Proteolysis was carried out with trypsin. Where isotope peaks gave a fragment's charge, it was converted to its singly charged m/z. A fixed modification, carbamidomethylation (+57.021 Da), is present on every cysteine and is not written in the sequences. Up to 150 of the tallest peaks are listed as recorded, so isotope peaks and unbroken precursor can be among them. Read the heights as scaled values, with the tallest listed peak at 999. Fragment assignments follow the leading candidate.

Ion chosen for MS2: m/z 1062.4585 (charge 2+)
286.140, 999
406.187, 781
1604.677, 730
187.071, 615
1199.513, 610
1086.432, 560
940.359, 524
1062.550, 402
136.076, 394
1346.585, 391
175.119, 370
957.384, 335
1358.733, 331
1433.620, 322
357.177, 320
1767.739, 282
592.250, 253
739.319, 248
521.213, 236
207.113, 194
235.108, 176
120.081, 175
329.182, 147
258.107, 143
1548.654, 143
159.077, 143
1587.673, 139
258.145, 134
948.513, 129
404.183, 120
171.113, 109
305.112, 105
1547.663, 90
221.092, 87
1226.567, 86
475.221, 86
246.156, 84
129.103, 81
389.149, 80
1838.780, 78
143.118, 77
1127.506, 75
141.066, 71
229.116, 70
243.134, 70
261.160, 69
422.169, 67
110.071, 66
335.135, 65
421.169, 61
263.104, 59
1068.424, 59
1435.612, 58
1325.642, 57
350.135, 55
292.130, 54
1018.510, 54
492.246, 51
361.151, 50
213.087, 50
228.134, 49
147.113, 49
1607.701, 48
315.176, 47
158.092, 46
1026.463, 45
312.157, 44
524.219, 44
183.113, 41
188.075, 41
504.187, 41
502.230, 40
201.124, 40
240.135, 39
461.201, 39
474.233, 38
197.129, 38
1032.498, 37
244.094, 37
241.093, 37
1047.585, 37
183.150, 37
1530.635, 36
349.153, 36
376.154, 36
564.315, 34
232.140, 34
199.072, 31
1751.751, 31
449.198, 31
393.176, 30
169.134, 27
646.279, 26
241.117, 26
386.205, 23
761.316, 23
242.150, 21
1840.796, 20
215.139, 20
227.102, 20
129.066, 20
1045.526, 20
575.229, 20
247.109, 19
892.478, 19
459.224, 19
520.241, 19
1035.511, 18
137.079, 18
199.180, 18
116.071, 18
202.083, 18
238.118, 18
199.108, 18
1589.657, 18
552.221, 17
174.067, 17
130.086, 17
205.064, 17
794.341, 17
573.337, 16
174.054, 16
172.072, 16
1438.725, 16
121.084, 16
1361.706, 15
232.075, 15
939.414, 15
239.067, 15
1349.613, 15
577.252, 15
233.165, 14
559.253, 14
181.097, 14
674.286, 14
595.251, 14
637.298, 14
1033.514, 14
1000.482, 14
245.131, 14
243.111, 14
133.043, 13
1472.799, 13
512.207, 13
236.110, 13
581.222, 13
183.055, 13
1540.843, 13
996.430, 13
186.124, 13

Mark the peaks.
175.119 [y1+], 246.156 [y2+], 406.187 [y3+], 521.213 [y4+], 592.250 [y5+], 739.319 [y6+], 957.384 [y7+], 1086.432 [y8+], 1199.513 [y9+], 1346.585 [y10+], 1433.620 [y11+], 1547.663 [y12+], 1604.677 [y13+], 1767.739 [y14+], 1838.780 [y15+], 187.071 [b2+], 286.140 [b3+], 357.177 [b4+], 520.241 [b5+], 158.092 [y1-NH3+], 504.187 [y4-NH3+], 575.229 [y5-NH3+], 940.359 [y7-NH3+], 1068.424 [y8-H2O+], 1530.635 [y12-NH3+], 502.230 [b5-H2O+], 559.253 [b6-H2O+], 761.316 [b8-NH3+], 159.077 [a2+], 258.145 [a3+], 329.182 [a4+], 492.246 [a5+], 143.118 [internal VA-CO], 171.113 [internal VA], 172.072 [internal GN], 201.124 [internal EV-CO], 202.083 [internal NS], 207.113 [internal AY-CO], 215.139 [internal LE-CO], 221.092 [internal YG], 229.116 [internal EV], 232.075 [internal CA], 233.165 [internal FL-CO], 235.108 [internal AY], 243.134 [internal LE], 261.160 [internal FL], 292.130 [internal AYG], 335.135 [internal YGN], 349.153 [internal NSF], 422.169 [internal YGNS], 461.201 [internal LEW[+31.9898]], 120.081 [imm(F)], 133.043 [imm(C(cam))], 136.076 [imm(Y)], 121.084 [imm(F) 13C], 137.079 [imm(Y) 13C], 188.075 [b2+ 13C], 236.110 [internal AY 13C], 1548.654 [y12+ 13C]

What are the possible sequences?
GEVAYGNSFLEW[+31.9898]FADCAR
Confidence in the match: probable, 90%
Other possibilities: -